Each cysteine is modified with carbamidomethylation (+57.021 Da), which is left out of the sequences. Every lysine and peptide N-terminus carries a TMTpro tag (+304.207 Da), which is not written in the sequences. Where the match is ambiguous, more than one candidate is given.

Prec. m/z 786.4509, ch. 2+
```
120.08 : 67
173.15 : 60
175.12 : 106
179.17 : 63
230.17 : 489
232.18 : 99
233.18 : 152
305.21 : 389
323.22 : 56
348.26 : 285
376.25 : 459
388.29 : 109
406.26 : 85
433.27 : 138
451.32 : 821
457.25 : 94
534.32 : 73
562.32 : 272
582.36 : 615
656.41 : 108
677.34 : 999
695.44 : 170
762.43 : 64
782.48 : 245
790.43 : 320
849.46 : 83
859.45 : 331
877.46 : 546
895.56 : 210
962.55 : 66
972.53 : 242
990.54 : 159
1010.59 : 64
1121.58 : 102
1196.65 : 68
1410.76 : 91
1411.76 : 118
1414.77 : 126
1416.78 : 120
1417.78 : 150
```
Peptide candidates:
* AGEDLSIMK (99%)
Intensity explained: 76%
Backbone bonds with an ion: 8 of 8
Source protein: Zinc finger ZZ-type and EF-hand domain containing 1 (Zzef1, D3ZG78)
Residues: 2029-2037
Measured neutral mass: 1570.887 Da
Residues the ladder does not order: none
Fragment annotation:
```
120.08 : 67 = ?
173.15 : 60 = ?
175.12 : 106 = ?
179.17 : 63 = ?
230.17 : 489 = ?
232.18 : 99 = ?
233.18 : 152 = ?
305.21 : 389 = intact tag
323.22 : 56 = ?
348.26 : 285 = a1
376.25 : 459 = b1
388.29 : 109 = ?
406.26 : 85 = ?
433.27 : 138 = b2
451.32 : 821 = y1
457.25 : 94 = ?
534.32 : 73 = a3
562.32 : 272 = b3
582.36 : 615 = y2
656.41 : 108 = ?
677.34 : 999 = b4
695.44 : 170 = y3
762.43 : 64 = a5
782.48 : 245 = y4
790.43 : 320 = b5
849.46 : 83 = a6
859.45 : 331 = b6-H2O
877.46 : 546 = b6
895.56 : 210 = y5
962.55 : 66 = a7
972.53 : 242 = b7-H2O
990.54 : 159 = b7
1010.59 : 64 = y6
1121.58 : 102 = b8
1196.65 : 68 = y8
1410.76 : 91 = ?
1411.76 : 118 = ?
1414.77 : 126 = ?
1416.78 : 120 = ?
1417.78 : 150 = ?
```

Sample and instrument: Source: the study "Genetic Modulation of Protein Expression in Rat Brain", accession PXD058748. Sample: Rattus norvegicus. Sample details: material: whole brain. Protease: trypsin. Fragment spectra were generated by HCD and measured on Orbitrap Fusion.